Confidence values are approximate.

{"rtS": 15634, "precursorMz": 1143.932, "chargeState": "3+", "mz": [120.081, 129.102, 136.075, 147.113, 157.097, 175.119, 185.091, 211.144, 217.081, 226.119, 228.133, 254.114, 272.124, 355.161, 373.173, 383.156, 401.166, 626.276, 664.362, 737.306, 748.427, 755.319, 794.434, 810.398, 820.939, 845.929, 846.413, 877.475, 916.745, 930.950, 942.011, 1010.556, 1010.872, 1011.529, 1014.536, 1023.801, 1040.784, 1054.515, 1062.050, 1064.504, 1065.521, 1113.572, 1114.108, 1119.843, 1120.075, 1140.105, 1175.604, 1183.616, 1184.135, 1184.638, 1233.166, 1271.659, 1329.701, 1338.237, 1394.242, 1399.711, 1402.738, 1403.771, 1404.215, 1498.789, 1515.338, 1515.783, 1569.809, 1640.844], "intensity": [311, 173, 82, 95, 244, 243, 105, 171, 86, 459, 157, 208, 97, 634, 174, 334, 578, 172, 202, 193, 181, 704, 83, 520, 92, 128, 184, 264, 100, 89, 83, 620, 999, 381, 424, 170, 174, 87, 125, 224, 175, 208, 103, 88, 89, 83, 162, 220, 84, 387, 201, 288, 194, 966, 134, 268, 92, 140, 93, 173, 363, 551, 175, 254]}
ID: SPSEPQEPLVQDLQAAVAAVQSAVHELLEFAR
P(correct): 99%
Modifications: none; Chemical formula: C151H241N41O50; Protein match: Breast cancer anti-estrogen resistance protein 1 (BCAR1, P56945)
Peak assignments: 120.081 Imm-F; 157.097 a2; 175.119 y1; 185.091 b2; 211.144 int(PL); 217.081 int(SE); 226.119 int(PQ); 228.133 int(VQ); 254.114 b3-H2O; 272.124 b3; 355.161 int(EPQ); 373.173 a4; 383.156 b4-H2O; 401.166 b4; 626.276 b6; 664.362 int(PQEPLV); 737.306 b7-H2O; 748.427 y6; 755.319 b7; 820.939 y15 2+; 877.475 y7; 1014.536 y8; 1183.616 y22 2+; 1184.638 y10; 1233.166 y23 2+; 1271.659 y11; 1329.701 y25-NH3 2+; 1338.237 y25 2+; 1394.242 y26-NH3 2+; 1399.711 y12; 1402.738 y26 2+; 1498.789 y13; 1569.809 y14; 1640.844 y15

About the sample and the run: In terms of species, the sample is from Homo sapiens. Sample details: material: cell line; strain: KURAMOCHI. Digestion: trypsin. Fragmentation was done with HCD.